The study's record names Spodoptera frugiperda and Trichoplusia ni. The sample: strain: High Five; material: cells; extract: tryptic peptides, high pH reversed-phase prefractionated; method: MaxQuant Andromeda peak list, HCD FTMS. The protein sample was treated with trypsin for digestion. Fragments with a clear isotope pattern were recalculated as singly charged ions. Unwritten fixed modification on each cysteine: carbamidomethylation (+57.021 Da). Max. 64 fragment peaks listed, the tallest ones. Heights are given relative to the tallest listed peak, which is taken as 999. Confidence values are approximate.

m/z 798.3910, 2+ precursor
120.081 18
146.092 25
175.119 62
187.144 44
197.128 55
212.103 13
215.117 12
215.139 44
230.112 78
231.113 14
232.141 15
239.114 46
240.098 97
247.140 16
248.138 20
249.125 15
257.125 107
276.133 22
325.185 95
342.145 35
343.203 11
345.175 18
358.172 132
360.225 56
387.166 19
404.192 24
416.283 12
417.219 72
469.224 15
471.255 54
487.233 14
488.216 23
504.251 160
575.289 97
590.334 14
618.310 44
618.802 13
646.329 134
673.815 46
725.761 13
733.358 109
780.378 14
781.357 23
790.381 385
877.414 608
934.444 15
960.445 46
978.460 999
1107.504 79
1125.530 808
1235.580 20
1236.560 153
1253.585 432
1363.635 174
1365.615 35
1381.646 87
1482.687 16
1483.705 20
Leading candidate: ITQQFTSGSAASGGAGR (99%)
Chemical formula: C65H106N22O25
Calculated mass: 1594.7699 Da
Error: -1.6 ppm
Share of listed intensity explained: 88%
Bond coverage: 14 of 16
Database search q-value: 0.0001
Organism: Trichoplusia ni
Order not fixed by the main ion series: G13-A15
Assignments: 120.081 -> immonium F | 175.119 -> y1 | 187.144 -> a2 | 197.128 -> b2-H2O | 212.103 -> int. TQ-H2O | 215.117 -> y2-NH3 | 215.139 -> b2 | 230.112 -> int. TQ | 231.113 -> int. FT-H2O | 232.141 -> y2 | 248.138 -> int. QF-CO | 249.125 -> int. FT | 257.125 -> int. QQ | 276.133 -> int. QF | 325.185 -> b3-H2O | 358.172 -> int. TQQ | 404.192 -> int. QQF | 417.219 -> y5 | 471.255 -> b4 | 504.251 -> y6 | 575.289 -> y7 | 646.329 -> y8 | 733.358 -> y9 | 790.381 -> y10 | 877.414 -> y11 | 960.445 -> y12-H2O | 978.460 -> y12 | 1125.530 -> y13 | 1235.580 -> y14-H2O | 1236.560 -> y14-NH3 | 1253.585 -> y14 | 1363.635 -> y15-H2O | 1381.646 -> y15 | 1482.687 -> y16